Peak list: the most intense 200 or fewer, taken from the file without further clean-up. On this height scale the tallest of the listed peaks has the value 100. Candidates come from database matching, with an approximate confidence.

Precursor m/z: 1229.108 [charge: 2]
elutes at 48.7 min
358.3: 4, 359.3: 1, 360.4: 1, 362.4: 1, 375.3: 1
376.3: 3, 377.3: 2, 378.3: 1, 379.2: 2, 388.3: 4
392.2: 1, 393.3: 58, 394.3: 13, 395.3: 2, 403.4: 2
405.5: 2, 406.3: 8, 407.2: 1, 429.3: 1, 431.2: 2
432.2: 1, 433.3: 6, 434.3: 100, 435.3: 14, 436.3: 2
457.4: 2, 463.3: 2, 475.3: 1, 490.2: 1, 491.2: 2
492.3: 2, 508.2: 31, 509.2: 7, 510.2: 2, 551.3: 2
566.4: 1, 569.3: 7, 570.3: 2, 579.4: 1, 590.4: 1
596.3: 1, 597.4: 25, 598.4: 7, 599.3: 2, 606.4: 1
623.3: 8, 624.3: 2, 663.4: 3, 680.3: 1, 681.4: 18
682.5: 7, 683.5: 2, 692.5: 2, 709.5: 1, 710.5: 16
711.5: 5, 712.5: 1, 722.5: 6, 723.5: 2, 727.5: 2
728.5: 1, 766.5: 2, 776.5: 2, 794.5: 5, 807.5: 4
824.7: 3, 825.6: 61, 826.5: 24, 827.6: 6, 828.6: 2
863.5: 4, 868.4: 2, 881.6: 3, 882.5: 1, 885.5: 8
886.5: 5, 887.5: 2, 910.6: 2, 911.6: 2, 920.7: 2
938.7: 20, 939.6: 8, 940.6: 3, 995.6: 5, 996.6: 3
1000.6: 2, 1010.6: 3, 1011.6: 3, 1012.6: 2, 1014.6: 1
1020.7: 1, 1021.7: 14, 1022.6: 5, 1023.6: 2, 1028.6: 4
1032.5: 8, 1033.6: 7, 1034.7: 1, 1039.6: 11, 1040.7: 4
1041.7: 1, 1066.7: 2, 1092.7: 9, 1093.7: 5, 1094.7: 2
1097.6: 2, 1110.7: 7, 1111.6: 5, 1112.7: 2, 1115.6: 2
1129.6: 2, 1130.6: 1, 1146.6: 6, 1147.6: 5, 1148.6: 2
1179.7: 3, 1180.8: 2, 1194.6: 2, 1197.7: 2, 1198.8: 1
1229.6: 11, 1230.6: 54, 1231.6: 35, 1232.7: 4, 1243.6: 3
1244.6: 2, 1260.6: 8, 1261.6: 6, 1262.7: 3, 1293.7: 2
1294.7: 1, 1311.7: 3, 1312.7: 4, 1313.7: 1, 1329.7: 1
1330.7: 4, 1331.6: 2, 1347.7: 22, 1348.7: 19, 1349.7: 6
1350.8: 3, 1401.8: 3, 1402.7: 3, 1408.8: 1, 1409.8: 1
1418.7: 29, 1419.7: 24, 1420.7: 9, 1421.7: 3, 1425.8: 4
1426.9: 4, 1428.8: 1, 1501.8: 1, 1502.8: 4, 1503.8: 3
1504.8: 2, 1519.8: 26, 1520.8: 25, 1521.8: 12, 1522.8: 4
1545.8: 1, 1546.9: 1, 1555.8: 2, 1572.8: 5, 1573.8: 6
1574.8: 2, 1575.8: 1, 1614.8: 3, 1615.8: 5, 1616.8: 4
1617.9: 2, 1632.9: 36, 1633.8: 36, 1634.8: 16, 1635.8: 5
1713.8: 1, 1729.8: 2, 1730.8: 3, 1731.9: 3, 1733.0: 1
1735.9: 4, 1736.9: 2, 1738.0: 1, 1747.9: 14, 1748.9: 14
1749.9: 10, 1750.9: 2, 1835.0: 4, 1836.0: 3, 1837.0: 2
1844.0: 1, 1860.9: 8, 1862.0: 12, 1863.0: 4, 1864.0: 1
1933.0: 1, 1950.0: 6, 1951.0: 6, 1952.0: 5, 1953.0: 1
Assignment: [+304.2054]-EYLDLTASNNFYVDDFAR, 90%
PTMs: an iTRAQ 8-plex tag on the N-terminus
Molecular formula: C104[13C]7H161N26[15N]O36
Theoretical neutral mass: 2456.1803 Da
Bonds covered: 15 of 17
Observed mass: 2456.201 Da
Residues the ladder does not order: F16-R18
Peak identities: 376.3 -> y3-NH3; 393.3 -> y3; 394.3 -> y3 isotope; 406.3 -> a1; 434.3 -> b1; 435.3 -> b1 isotope; 508.2 -> y4; 509.2 -> y4 isotope; 569.3 -> a2; 597.4 -> b2; 598.4 -> b2 isotope; 623.3 -> y5; 624.3 -> y5 isotope; 710.5 -> b3; 711.5 -> b3 isotope; 722.5 -> y6; 723.5 -> y6 isotope; 807.5 -> b4-H2O; 825.6 -> b4; 826.5 -> b4 isotope; 885.5 -> y7; 886.5 -> y7 isotope; 910.6 -> a5; 938.7 -> b5; 939.6 -> b5 isotope; 1011.6 -> a6; 1021.7 -> b6-H2O; 1032.5 -> y8; 1033.6 -> y8 isotope; 1039.6 -> b6; 1040.7 -> b6 isotope; 1092.7 -> b7-H2O; 1110.7 -> b7; 1111.6 -> b7 isotope; 1129.6 -> y9-NH3; 1130.6 -> y9-NH3 isotope; 1146.6 -> y9; 1147.6 -> y9 isotope; 1179.7 -> b8-H2O; 1180.8 -> b8-H2O isotope; 1197.7 -> b8; 1198.8 -> b8 isotope; 1243.6 -> y10-NH3; 1244.6 -> y10-NH3 isotope; 1260.6 -> y10; 1261.6 -> y10 isotope; 1293.7 -> b9-H2O; 1311.7 -> b9; 1330.7 -> y11-NH3; 1331.6 -> y11-NH3 isotope; 1347.7 -> y11; 1348.7 -> y11 isotope; 1401.8 -> y12-NH3; 1402.7 -> y12-NH3 isotope; 1418.7 -> y12; 1419.7 -> y12 isotope; 1425.8 -> b10; 1426.9 -> b10 isotope; 1502.8 -> y13-NH3; 1503.8 -> y13-NH3 isotope; 1519.8 -> y13; 1520.8 -> y13 isotope; 1572.8 -> b11; 1573.8 -> b11 isotope; 1614.8 -> y14-H2O; 1615.8 -> y14-NH3; 1616.8 -> y14-NH3 isotope; 1632.9 -> y14; 1633.8 -> y14 isotope; 1730.8 -> y15-NH3; 1731.9 -> y15-NH3 isotope; 1735.9 -> b12; 1736.9 -> b12 isotope; 1747.9 -> y15; 1748.9 -> y15 isotope; 1835.0 -> b13; 1836.0 -> b13 isotope; 1860.9 -> y16; 1950.0 -> b14; 1951.0 -> b14 isotope

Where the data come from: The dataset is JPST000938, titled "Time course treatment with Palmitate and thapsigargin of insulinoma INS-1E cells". The sample was sourced from Rattus rattus. Recorded for this sample: material: INS-1E insulinoma cells; strain: INS-1E. Digestion: trypsin. The instrument in this experiment was LTQ Orbitrap Velos; ions were fragmented by CID. Fragment tolerance: 0.5 m/z.